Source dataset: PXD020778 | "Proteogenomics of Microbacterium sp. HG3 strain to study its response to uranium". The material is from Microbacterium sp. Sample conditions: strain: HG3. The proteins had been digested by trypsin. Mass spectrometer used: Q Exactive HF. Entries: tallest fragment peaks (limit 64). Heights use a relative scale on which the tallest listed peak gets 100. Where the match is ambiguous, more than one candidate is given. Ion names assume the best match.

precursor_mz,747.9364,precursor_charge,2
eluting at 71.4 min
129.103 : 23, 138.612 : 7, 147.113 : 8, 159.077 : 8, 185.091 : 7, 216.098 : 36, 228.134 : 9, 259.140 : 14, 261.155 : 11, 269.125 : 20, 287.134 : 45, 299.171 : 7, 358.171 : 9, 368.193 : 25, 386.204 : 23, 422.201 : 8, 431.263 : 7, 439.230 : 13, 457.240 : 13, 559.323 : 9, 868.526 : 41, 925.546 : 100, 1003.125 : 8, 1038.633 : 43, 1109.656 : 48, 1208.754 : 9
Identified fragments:
m/z 925.546: y9
m/z 1109.656: y11
m/z 287.134: b4
m/z 1038.633: y10
m/z 868.526: y8
m/z 216.098: b3
m/z 368.193: b5-18
m/z 386.204: b5
m/z 129.103: y1-18
m/z 269.125: b4-18
m/z 259.140: a4
m/z 457.240: b6
m/z 439.230: b6-18
m/z 261.155: y2
m/z 228.134: LN internal
m/z 1208.754: y12
m/z 559.323: y5
m/z 147.113: y1
m/z 159.077: b2
m/z 299.171: LQG internal
m/z 431.263: y4
Candidates:
  SAGAVAIGPVLQGLNK - high, 99%
Theoretical neutral mass: 1493.8566 Da
Backbone bonds with an ion: 11 of 15
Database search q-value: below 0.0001
Order not shown by the fragments: S1-A2, P9-L11, G13-L14